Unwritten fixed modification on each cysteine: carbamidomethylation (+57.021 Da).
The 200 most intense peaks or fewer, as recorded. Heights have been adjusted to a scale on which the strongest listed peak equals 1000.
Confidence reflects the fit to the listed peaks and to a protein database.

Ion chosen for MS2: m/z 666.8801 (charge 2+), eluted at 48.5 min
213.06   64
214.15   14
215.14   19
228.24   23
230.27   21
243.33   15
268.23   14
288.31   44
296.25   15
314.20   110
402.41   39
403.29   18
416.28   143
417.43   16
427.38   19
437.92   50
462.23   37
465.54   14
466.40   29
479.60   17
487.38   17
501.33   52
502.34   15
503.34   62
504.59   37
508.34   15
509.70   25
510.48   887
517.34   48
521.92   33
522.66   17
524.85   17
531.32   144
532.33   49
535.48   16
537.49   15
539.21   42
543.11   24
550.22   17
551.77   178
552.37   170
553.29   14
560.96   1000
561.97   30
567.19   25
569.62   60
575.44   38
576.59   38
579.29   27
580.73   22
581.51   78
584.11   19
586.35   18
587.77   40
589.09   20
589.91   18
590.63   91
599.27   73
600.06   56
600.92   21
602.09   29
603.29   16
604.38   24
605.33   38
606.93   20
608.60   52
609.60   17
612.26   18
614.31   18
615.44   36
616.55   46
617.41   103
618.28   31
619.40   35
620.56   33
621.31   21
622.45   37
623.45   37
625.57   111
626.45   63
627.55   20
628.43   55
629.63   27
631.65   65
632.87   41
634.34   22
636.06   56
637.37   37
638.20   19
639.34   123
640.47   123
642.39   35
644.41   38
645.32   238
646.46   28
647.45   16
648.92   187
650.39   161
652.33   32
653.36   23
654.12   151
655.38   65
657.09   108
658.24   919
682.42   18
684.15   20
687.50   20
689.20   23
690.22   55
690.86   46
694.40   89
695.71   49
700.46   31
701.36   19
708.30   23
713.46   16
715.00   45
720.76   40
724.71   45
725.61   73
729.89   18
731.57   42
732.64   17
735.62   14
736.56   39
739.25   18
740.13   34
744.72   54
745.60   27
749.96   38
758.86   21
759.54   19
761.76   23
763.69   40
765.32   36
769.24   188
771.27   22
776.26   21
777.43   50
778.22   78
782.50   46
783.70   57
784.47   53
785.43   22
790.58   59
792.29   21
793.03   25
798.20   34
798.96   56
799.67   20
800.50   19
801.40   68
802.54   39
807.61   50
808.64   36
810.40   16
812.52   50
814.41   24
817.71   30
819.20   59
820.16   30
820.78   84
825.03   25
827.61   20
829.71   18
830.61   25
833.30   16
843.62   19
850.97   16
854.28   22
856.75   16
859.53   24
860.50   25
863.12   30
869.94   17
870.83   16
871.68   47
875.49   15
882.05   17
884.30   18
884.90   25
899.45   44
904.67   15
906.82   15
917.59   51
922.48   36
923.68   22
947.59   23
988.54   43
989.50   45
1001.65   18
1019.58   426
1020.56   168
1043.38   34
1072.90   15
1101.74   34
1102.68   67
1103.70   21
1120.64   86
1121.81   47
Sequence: VLTPDLYN[Deamidated]KLR (99%)
Modified residues: deamidation on N8
Calculated monoisotopic mass: 1331.7449 Da
Bonds covered: 7 of 10
Species: Mus musculus
Observed mass: 1331.746 Da
Residues the ladder does not order: D5-L6, K9-R11
Marked peaks: y3 +KLR (416.28), y4 +N[Deamidated] (531.32), y5 +Y (694.40), y7 +DL (922.48), y8 +P (1019.58), y8++ (510.48), y9 +T (1120.64), y9++ (560.96), y10++ +L (617.41), b2 +VL (213.06), b3 +T (314.20), b6 +PDL (639.34), y9-H2O++ (551.77), b8-H2O (899.45), precursor-H2O++ (658.24), y3 M+1 (417.43), y4 M+1 (532.33), y8 M+1 (1020.56), y9 M+1 (1121.81)

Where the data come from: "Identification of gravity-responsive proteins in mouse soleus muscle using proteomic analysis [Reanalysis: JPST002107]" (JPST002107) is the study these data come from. The biological source of the sample is Mus musculus. The protease here was trypsin. Instrument used: LTQ Orbitrap Elite. Fragmentation used: CID. Low-resolution MS/MS; allow 0.5 m/z on fragment masses.